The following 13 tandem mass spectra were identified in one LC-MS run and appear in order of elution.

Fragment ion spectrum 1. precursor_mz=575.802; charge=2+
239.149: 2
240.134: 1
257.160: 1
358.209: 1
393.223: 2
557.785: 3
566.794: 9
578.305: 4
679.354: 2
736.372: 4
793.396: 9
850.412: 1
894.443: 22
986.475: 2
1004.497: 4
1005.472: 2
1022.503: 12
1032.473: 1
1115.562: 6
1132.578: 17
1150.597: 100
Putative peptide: KQTGGTGQFAR, confident
Bond coverage: 7 of 10; From protein: Elongation factor G (fusA, B8H414); Location: 499-509; Measured neutral mass: 1149.589 Da
Fragment assignments: y3 = 393.223; y5 = 578.305; y6 = 679.354; y7 = 736.372; y8 = 793.396; y9 = 894.443; y10 = 1022.503; b2 = 257.160; b3 = 358.209; y10-H2O = 1004.497; y10-NH3 = 1005.472; b2-H2O = 239.149; b2-NH3 = 240.134; prec-H2O 2+ = 566.794; prec = 1150.597

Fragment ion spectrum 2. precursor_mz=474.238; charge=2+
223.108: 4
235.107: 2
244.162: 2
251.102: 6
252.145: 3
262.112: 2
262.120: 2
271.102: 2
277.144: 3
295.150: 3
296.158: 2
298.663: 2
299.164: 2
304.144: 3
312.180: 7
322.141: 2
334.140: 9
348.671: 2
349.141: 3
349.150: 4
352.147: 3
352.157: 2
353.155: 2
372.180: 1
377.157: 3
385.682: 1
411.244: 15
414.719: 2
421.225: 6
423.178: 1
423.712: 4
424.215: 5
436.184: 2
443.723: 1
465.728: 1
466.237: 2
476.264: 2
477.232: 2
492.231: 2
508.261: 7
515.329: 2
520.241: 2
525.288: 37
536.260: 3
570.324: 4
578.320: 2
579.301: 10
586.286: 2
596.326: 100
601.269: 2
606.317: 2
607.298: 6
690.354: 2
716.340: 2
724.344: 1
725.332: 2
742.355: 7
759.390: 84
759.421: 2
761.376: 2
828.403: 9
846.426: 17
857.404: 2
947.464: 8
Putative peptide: TSYANVHR, confident
Bond coverage: 6 of 7; From protein: Cysteine desulfurase (CCNA_01936, A0A0H3CAQ0); Location: 53-60; Measured neutral mass: 946.461 Da
Fragment assignments: y2 = 312.180; y3 = 411.244; y4 = 525.288; y5 = 596.326; y5 2+ = 298.663; y6 = 759.390; y7 = 846.426; y7 2+ = 423.712; b3 = 352.147; y2-NH3 = 295.150; y4-NH3 = 508.261; y5-NH3 = 579.301; y6-NH3 = 742.355; y7-H2O = 828.403; b3-H2O = 334.140; prec-NH3 2+ = 465.728; prec = 947.464; internal SY-CO = 223.108; internal YA = 235.107; internal SY = 251.102; internal SYA = 322.141; internal YAN = 349.150; internal SYAN = 436.184; y7 2+ M+1 = 424.215

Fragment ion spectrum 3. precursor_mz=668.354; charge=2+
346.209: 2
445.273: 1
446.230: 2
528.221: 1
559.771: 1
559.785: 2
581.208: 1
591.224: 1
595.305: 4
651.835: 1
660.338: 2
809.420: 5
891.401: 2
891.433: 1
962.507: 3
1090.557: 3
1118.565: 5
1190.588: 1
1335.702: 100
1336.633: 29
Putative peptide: KQDRYEAVGAAK, probable
Bond coverage: 4 of 11; From protein: Polyribonucleotide nucleotidyltransferase (pnp, B8GWZ0); Location: 262-273; Measured neutral mass: 1334.693 Da
Fragment assignments: y4 = 346.209; y5 = 445.273; b7 = 891.433; b10 = 1118.565; b10 2+ = 559.785; b11 2+ = 595.305; y11-NH3 = 1190.588; prec = 1335.702

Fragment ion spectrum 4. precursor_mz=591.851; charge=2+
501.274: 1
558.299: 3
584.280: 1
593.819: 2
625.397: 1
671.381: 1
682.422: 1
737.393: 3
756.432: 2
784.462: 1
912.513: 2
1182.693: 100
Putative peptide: LRELIGPTAGR, probable
Bond coverage: 4 of 10; From protein: Argininosuccinate lyase (argH, Q9A683); Location: 89-99; Measured neutral mass: 1181.687 Da
Fragment assignments: y5 = 501.274; y6 = 558.299; y7 = 671.381; y8 = 784.462; b5 = 625.397; b6 = 682.422; prec = 1182.693

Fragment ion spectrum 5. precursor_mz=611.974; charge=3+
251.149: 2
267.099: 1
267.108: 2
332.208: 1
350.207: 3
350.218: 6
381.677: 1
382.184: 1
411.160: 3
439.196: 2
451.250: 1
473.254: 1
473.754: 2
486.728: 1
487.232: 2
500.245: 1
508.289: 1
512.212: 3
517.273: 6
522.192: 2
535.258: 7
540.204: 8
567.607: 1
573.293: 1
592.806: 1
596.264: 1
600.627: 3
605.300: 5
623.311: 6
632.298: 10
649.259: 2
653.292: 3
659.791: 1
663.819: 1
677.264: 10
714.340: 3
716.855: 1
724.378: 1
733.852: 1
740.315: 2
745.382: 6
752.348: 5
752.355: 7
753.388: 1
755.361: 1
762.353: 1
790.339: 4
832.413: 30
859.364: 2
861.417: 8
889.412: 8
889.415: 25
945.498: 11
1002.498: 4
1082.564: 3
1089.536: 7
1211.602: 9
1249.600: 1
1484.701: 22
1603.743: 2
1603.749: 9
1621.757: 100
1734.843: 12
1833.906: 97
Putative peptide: VIHGTDEHISLDNVER, confident
Bond coverage: 12 of 15; From protein: Carboxypeptidase S (CCNA_00773, A0A0H3C6J6); Location: 462-477; Measured neutral mass: 1832.900 Da
Fragment assignments: y4 = 517.273; y5 = 632.298; y6 = 745.382; y7 = 832.413; y8 = 945.498; y8 2+ = 473.254; y9 = 1082.564; y10 = 1211.602; y11 2+ = 663.819; y12 2+ = 714.340; y13 = 1484.701; y14 = 1621.757; y15 = 1734.843; b3 = 350.218; b5 = 508.289; b6 = 623.311; b7 = 752.355; b8 = 889.415; b9 = 1002.498; b10 = 1089.536; y4-NH3 = 500.245; y13-H2O 2+ = 733.852; y14-H2O = 1603.749; b3-H2O = 332.208; b6-H2O = 605.300; b11-H2O 2+ = 592.806; a8 = 861.417; prec = 1833.906; internal IH = 251.149; internal EH = 267.108; internal HGTD = 411.160

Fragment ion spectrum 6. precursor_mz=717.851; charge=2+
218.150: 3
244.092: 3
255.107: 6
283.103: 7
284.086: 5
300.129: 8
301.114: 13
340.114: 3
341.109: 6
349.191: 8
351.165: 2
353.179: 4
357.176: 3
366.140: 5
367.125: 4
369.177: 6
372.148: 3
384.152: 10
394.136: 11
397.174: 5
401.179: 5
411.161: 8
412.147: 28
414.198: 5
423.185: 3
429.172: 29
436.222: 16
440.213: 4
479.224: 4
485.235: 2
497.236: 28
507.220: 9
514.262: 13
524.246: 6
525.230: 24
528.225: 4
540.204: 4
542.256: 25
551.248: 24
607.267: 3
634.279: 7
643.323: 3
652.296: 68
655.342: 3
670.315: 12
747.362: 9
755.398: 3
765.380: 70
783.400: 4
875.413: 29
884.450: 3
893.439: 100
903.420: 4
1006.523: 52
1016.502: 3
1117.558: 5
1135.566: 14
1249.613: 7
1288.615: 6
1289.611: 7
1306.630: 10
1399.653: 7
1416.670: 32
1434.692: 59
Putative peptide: GAGNEIQLTDSMAK, confident
Bond coverage: 11 of 13; From protein: UTP--glucose-1-phosphate uridylyltransferase (CCNA_03752, A0A0H3CCD6); Location: 232-245; Measured neutral mass: 1433.687 Da
Fragment assignments: y2 = 218.150; y3 = 349.191; y4 = 436.222; y5 = 551.248; y6 = 652.296; y7 = 765.380; y8 = 893.439; y9 = 1006.523; y10 = 1135.566; y11 = 1249.613; y12 = 1306.630; b4 = 300.129; b5 = 429.172; b6 = 542.256; b7 = 670.315; b8 = 783.400; b9 = 884.450; y10-H2O = 1117.558; y12-H2O = 1288.615; y12-NH3 = 1289.611; b4-NH3 = 283.103; b5-H2O = 411.161; b5-NH3 = 412.147; b6-H2O = 524.246; b6-NH3 = 525.230; a5 = 401.179; a6 = 514.262; prec = 1434.692; internal NE = 244.092; internal GNE = 301.114; internal NEI = 357.176; internal AGNE = 372.148; internal GNEI = 414.198; internal NEIQ = 485.235

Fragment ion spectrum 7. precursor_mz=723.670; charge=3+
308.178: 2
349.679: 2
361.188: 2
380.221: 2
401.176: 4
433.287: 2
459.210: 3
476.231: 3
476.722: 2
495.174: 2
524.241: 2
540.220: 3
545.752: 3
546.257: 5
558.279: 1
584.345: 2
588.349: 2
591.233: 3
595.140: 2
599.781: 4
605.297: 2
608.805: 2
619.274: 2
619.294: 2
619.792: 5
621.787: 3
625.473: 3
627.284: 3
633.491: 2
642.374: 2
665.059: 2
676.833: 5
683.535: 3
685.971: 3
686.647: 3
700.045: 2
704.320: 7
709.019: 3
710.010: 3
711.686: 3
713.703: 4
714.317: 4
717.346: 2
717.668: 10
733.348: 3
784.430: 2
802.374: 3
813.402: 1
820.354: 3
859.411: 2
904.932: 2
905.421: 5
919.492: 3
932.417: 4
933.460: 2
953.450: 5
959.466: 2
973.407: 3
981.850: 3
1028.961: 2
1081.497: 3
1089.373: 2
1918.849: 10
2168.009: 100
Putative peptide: IHGTDRDSAHFLDLDDEGR, probable
Bond coverage: 9 of 18; From protein: Zinc dependent phospholipase C/S1-P1 nuclease-family protein (CCNA_01183, A0A0H3C6P5); Location: 75-93; Measured neutral mass: 2167.988 Da
Fragment assignments: y3 = 361.188; y5 = 591.233; y6 = 704.320; y8 = 932.417; y17 = 1918.849; y18 3+ = 685.971; b5 = 524.241; b9 = 953.450; b10 2+ = 545.752; b11 2+ = 619.294; b13 2+ = 733.348; y7-H2O 2+ = 401.176; y10-H2O 2+ = 599.781; prec-H2O 3+ = 717.668

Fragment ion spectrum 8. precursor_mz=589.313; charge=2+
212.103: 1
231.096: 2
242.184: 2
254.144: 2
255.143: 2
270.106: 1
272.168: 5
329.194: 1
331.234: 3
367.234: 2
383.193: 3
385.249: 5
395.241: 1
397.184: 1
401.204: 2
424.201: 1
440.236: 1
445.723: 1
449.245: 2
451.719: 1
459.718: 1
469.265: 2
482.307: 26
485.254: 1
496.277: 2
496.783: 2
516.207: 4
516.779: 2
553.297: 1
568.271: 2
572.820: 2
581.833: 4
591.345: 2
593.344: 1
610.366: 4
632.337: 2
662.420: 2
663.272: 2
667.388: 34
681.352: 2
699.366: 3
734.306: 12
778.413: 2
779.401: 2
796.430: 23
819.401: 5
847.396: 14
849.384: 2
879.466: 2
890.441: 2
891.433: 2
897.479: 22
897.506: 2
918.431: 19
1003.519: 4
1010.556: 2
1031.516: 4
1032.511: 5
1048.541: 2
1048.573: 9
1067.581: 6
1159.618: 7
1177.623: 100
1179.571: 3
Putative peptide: ERDDFALAIK, confident
Bond coverage: 7 of 9; From protein: Circularly permuted ATP-grasp type 2 protein (CCNA_01674, A0A0H3C758); Location: 406-415; Measured neutral mass: 1176.611 Da
Fragment assignments: y3 = 331.234; y6 = 662.420; y9 = 1048.573; b4 = 516.207; b5 = 663.272; b6 = 734.306; b7 = 847.396; b7 2+ = 424.201; b8 = 918.431; b8 2+ = 459.718; b9 = 1031.516; a7 = 819.401; a8 = 890.441; a9 = 1003.519; prec = 1177.623; b9 M+1 = 1032.511

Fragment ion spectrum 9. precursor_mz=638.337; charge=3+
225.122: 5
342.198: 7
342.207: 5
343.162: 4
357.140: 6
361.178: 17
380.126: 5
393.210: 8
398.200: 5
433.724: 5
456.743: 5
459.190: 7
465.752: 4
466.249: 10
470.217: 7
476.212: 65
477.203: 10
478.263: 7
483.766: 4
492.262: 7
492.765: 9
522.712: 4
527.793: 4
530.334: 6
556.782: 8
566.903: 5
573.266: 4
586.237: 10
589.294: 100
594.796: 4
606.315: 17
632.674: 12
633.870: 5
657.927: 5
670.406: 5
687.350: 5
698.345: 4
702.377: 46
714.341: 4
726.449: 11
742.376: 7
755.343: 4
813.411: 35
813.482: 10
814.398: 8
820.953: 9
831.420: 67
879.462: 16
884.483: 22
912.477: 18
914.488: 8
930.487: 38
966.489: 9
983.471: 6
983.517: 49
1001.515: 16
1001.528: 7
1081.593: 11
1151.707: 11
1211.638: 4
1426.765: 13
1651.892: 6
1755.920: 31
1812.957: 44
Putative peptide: VKVGGEDGAVAVELLDEGR, confident
Bond coverage: 9 of 18; From protein: propionyl-CoA carboxylase (CCNA_02261, A0A0H3CA85); Location: 512-530; Measured neutral mass: 1911.989 Da
Fragment assignments: y3 = 361.178; y4 = 476.212; y5 = 589.294; y6 = 702.377; y7 = 831.420; y8 = 930.487; y8 2+ = 465.752; y9 = 1001.528; b8 = 742.376; b9 = 813.411; b10 = 912.477; b10 2+ = 456.743; b11 = 983.517; b11 2+ = 492.262; b13 = 1211.638; b13 2+ = 606.315; y4-NH3 = 459.190; y7-NH3 = 814.398; b9-H2O 2+ = 398.200; b11-NH3 = 966.489; a10 = 884.483; internal VGGE = 343.162
Apparently also in the isolation window: TGDTLC(+57.02)DPLKSPVILER (3+), giving y4 = 530.334; y6 = 726.449; y7 = 813.482; y12 = 1426.765; y16 = 1812.957

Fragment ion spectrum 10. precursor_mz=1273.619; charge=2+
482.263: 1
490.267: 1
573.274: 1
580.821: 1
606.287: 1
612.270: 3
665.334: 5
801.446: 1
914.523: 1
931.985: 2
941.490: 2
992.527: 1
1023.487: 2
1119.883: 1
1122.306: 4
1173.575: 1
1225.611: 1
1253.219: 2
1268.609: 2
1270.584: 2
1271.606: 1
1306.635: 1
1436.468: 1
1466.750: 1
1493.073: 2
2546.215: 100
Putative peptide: AITGGHGADVIYDPVGGDVFDESVR, probable
Bond coverage: 5 of 24; From protein: Quinone oxidoreductase (CCNA_00809, A0A0H3C6C3); Location: 209-233; Measured neutral mass: 2545.223 Da
Fragment assignments: y4 = 490.267; y9 = 1023.487; b8 = 665.334; b11 = 992.527; b15 = 1466.750

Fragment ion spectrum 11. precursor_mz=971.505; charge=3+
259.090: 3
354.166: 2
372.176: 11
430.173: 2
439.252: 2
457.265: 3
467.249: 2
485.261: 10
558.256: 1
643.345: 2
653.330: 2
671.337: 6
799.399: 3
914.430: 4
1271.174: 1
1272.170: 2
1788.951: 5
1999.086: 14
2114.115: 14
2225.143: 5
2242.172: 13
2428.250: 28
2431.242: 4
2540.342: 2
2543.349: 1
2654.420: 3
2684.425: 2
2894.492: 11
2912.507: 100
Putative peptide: EELIWQDPIPAVDHPLADDKDIAALK, probable
Bond coverage: 7 of 25; From protein: Catalase-peroxidase (katG, O31066); Location: 421-446; Measured neutral mass: 2911.493 Da
Fragment assignments: y17 = 1788.951; y19 = 1999.086; y20 = 2114.115; y21 = 2242.172; y22 = 2428.250; y23 2+ = 1271.174; y24 = 2654.420; b2 = 259.090; b3 = 372.176; b4 = 485.261; b5 = 671.337; b6 = 799.399; b7 = 914.430; y21-NH3 = 2225.143; b3-H2O = 354.166; b4-H2O = 467.249; b5-H2O = 653.330; a4 = 457.265; a5 = 643.345; prec = 2912.507; internal WQD = 430.173

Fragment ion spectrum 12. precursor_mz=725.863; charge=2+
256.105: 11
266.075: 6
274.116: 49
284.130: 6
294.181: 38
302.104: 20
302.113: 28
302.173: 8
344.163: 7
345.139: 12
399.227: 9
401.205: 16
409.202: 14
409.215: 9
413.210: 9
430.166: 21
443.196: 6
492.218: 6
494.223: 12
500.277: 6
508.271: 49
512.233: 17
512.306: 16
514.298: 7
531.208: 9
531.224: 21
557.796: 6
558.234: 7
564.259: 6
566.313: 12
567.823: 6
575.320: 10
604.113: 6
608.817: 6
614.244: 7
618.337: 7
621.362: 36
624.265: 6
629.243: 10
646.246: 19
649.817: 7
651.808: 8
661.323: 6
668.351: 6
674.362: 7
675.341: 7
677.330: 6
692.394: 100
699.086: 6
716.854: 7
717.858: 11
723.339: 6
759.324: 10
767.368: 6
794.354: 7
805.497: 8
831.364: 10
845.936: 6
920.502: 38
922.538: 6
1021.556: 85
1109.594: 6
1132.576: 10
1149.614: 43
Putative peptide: DWQTDIAIVDFK, confident
Bond coverage: 10 of 11; From protein: Single domain receiver protein CleC (cleC, A0A0H3CBT5); Location: 50-61; Measured neutral mass: 1449.711 Da
Fragment assignments: y2 = 294.181; y3 = 409.215; y4 = 508.271; y5 = 621.362; y6 = 692.394; y7 = 805.497; y8 = 920.502; y9 = 1021.556; y10 = 1149.614; y10 2+ = 575.320; y11 2+ = 668.351; b2 = 302.113; b3 = 430.166; b4 = 531.224; b5 = 646.246; b6 = 759.324; y10-NH3 = 1132.576; y10-H2O 2+ = 566.313; a2 = 274.116; prec-H2O 2+ = 716.854; internal QTD = 345.139; internal TDIA = 401.205

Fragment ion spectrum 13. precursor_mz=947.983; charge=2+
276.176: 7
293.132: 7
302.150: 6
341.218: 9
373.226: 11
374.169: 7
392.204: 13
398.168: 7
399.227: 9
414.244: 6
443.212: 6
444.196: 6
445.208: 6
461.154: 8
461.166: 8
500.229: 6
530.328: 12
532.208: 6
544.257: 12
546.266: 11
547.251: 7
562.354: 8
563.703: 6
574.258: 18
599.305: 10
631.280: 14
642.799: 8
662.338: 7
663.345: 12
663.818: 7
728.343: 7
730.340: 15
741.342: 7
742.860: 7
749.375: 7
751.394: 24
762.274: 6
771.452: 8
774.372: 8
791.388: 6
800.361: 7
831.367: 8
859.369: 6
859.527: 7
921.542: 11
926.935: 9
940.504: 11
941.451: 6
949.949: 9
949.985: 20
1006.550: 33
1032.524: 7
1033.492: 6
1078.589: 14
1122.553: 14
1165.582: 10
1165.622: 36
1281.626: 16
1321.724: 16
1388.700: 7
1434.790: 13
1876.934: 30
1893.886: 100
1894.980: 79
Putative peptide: MAEELGVSASYLNLLER, probable
Bond coverage: 6 of 16; From protein: MerR-family transcriptional regulator (CCNA_01840, A0A0H3C8X6); Location: 33-49; Measured neutral mass: 1893.951 Da
Fragment assignments: y4 = 530.328; y9 = 1078.589; y10 = 1165.622; y12 = 1321.724; y13 = 1434.790; b4 = 461.166; b5 = 574.258; b6 = 631.280; b7 = 730.340

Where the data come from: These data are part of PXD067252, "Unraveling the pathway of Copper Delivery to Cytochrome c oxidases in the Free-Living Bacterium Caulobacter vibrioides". The sample was taken from Caulobacter vibrioides NA1000. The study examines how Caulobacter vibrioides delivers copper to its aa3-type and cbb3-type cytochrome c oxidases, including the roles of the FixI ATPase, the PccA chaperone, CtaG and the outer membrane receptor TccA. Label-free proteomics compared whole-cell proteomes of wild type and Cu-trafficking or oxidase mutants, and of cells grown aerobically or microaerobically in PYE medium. Sample conditions: strain: NA1000; material: whole cells. Digestion of the proteins employed trypsin. These spectra were measured on timsTOF Pro.